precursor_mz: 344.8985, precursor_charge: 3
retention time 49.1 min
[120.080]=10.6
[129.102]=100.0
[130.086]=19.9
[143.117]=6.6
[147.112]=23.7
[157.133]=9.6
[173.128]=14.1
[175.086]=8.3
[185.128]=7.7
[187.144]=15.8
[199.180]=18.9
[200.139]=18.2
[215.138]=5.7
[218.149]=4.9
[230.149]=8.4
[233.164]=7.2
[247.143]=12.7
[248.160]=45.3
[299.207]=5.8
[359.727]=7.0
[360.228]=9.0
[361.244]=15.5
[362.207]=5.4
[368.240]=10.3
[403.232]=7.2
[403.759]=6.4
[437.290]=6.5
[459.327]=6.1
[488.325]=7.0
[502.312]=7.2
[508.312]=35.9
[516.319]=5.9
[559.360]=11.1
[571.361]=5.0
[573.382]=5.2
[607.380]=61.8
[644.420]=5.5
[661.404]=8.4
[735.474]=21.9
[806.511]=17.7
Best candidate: LLAKVFITK
Assignment confidence: 99%
Modifications: none
Calculated monoisotopic mass: 1031.6743 Da
Precursor mass error: -0.6 ppm
Matched intensity: 82%
Bond coverage: 7 of 8
Species: Homo sapiens
Residues the ladder does not order: none
Assignments: {"y(1)": 147.11, "y(2)": 248.16, "y(3)": 361.24, "y(4)": 508.31, "y(5)": 607.38, "y(6)": 735.47, "y(6)²⁺": 368.24, "y(7)": 806.51, "y(7)²⁺": 403.76, "y(1)-H2O": 129.10, "y(1)-NH3": 130.09, "y(2)-H2O": 230.15, "y(6)-NH3²⁺": 359.73, "a(2)": 199.18, "internal LA-CO": 157.13, "internal LA": 185.13, "internal IT-CO": 187.14, "internal AK": 200.14, "internal IT": 215.14, "internal VF": 247.14, "internal AKV": 299.21, "internal VFI": 360.23, "internal FIT": 362.21, "internal KVFI": 488.33, "immonium F": 120.08}

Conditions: Organism of origin: Homo sapiens. Conditions of this sample: strain: Jurkat; material: cells; health: T-cell acute lymphoblastic leukemia; treatment: lysis with Triton X-100; dose: 0.113% (w/v); detergent concentration: high relative to critical micelle concentration; extract: HLA class I immunoprecipitation (W6/32); fraction: pooled odd fractions. Data were acquired on peptides that had not been treated with a protease. Recorded on Orbitrap Fusion Lumos.